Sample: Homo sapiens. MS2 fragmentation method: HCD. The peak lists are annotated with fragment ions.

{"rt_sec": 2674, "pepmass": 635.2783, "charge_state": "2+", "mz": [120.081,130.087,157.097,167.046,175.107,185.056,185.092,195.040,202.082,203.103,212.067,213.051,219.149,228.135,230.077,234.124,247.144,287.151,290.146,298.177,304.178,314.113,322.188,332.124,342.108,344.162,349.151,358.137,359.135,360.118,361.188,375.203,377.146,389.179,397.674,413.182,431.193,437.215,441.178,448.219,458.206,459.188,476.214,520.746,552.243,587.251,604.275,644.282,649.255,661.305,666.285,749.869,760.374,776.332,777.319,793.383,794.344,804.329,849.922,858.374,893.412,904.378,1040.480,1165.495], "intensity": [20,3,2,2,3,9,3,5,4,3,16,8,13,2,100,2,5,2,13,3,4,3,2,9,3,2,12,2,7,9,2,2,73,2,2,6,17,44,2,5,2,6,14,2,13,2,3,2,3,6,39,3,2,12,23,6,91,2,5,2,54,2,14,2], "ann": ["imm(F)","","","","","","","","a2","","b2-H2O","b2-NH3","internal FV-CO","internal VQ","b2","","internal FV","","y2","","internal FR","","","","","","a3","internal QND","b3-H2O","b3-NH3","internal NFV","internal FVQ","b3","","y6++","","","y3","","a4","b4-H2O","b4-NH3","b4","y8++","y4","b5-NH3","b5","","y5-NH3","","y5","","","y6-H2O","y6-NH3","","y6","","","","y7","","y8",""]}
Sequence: DNFVQNDFRD, firm
Mods: none
Elemental formula: C54H76N16O20
Backbone bonds with an ion: 7 of 9
Protein: Putative ribosome-binding factor A, mitochondrial (RBFA, Q8N0V3)
Position in protein: 209-218
Protein's organism: Homo sapiens
Precursor neutral mass: 1268.542 Da
Residues whose order the peaks leave open: D1-N2, R9-D10